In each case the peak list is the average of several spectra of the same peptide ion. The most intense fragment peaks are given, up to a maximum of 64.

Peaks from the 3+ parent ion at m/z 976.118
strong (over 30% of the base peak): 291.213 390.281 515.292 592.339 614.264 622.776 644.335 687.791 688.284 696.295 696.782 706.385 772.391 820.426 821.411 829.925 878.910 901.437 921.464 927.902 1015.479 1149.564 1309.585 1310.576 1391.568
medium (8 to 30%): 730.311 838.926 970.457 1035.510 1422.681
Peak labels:
291.21 → y1 +K(itraq4)
390.28 → y2 +V
592.34 → y4 +SD
706.39 → y5 +N
820.43 → y6 +N
921.46 → y7 +T
1035.51 → y8 +N
1149.56 → y9 +N
1309.59 → y10 +C(cam)
1422.68 → y11 +L
515.29 → b3 +(itraq4)-QIE
644.34 → b4 +E
772.39 → b5 +Q
901.44 → b6 +E
1015.48 → b7 +N
1391.57 → b10 +NDM(ox)
1310.58 → y10 iso1
Assignment: (itraq4)-QIEEQENNDM(ox)ILC(cam)NNTNNSDVK(itraq4)
Estimated probability: 99%
Mods: an iTRAQ 4-plex tag on the N-terminus, oxidation on M10, carbamidomethylation on C13 and an iTRAQ 4-plex tag on K22
Chemical formula: C111[13C]6H192N34[15N]2O47S2
Monoisotopic mass: 2925.3324 Da
Share of listed intensity explained: 57%
Backbone bonds with an ion: 16 of 21

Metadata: Origin (species): Plasmodium falciparum. For these spectra the fragmentation method was HCD.